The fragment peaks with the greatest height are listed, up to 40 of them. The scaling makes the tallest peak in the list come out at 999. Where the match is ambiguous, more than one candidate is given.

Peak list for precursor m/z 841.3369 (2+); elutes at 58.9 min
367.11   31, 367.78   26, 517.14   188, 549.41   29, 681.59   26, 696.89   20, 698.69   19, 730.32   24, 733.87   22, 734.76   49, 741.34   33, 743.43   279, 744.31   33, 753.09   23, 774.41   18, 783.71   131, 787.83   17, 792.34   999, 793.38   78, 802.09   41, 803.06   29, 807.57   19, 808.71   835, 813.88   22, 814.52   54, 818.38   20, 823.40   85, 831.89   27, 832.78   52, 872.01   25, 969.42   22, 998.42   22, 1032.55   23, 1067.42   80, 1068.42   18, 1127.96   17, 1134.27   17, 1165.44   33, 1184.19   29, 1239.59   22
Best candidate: [TMT6plex]-DGDSGS[Phospho]LGSPSAS[Phospho]R
Confidence: very low
Also possible: [TMT6plex]-DGDSGS[Phospho]LGSPS[Phospho]ASR (very low); [TMT6plex]-DGDS[Phospho]GSLGS[Phospho]PSASR (very low); [TMT6plex]-DGDS[Phospho]GSLGSPSAS[Phospho]R (very low)
Fragment assignments for the leading candidate:
ion	m/z
precursor-H3PO4^2	792.34
b3	517.14
y11	1165.44
y7	741.34
b6-H3PO4	730.32
b8	998.42
y13-H3PO4	1239.59

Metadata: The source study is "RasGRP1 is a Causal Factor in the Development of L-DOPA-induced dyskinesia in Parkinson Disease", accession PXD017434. The biological source of the sample is Mus musculus. Recorded for this sample: material: striatum; treatment: L-DOPA; extract: phosphopeptide enrichment (Fe-NTA). For digestion, trypsin was used. How were the spectra acquired? On Orbitrap Fusion, using CID. Fragments were measured at unit resolution, so match them within 0.5 m/z.